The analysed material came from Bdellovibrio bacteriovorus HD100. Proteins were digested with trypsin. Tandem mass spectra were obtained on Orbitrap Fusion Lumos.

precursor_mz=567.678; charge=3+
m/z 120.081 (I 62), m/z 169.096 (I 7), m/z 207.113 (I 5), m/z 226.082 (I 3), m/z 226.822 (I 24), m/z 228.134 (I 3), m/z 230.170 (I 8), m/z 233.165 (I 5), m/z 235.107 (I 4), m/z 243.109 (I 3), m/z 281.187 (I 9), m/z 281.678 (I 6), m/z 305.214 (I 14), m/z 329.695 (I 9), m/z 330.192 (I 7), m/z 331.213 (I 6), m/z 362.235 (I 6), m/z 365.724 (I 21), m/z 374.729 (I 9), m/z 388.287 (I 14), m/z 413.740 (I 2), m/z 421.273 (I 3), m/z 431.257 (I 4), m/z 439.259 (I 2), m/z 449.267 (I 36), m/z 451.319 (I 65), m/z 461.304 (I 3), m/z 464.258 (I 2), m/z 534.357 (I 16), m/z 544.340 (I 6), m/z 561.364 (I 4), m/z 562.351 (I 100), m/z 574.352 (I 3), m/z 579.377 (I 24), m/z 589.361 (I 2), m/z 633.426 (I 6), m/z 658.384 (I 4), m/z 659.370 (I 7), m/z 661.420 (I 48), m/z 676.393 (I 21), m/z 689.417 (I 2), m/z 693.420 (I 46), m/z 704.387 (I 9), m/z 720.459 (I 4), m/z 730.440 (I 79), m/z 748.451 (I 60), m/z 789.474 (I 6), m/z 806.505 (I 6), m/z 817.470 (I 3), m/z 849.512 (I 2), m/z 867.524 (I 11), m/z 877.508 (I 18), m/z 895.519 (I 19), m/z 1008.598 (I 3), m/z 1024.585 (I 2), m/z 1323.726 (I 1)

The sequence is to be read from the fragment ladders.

Precursor: m/z 567.678; charge: 3+; neutral mass: 1700.012 Da.

y fragments, read from the C-terminus, starting with one water and one proton (19.018):
y1 451.319: +432.301 = K(+304.21)
y2 579.377: +128.058 = Q
y3 693.420: +114.043 = N
y4 806.505: +113.085 = L/I
The gap from the last y ion to the whole peptide (MH+) is 894.51, which corresponds to an unassigned stretch

From a start of one proton (1.007), the b ions read from the N-terminal end:
b1 362.235: +361.228 = G with the terminal +304.21
b2 449.267: +87.032 = S
b3 562.351: +113.084 = L/I
b4 661.420: +99.069 = V
b5 748.451: +87.031 = S
b6 895.519: +147.068 = F
b7 1008.598: +113.079 = L/I
Last b -> MH+ - H2O (whole peptide): 674.41 = an unassigned stretch

Peptide: [+304.2071]-GSIVSFINQK[+304.2071] | calculated mass: 1700.012 Da. These steps cannot tell L from I.

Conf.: very strong, 99%
Interpreted peaks: y1 = 451.32, y2 = 579.38, y3 = 693.42, y4 = 806.51, b1 = 362.24, b2 = 449.27, b3 = 562.35, b4 = 661.42, b5 = 748.45, b6 = 895.52, b7 = 1008.60, y2-H2O = 561.36, y2-NH3++ = 281.68, y3-NH3 = 676.39, y4-NH3 = 789.47, b2-H2O = 431.26, b3-H2O = 544.34, b5-H2O = 730.44, b6-H2O = 877.51, a2 = 421.27, a3 = 534.36, a4 = 633.43, a5 = 720.46, a6 = 867.52, int(SF-CO) = 207.11, int(IN) = 228.13, int(SF) = 235.11, int(NQ) = 243.11, F immonium = 120.08, whole tag = 305.21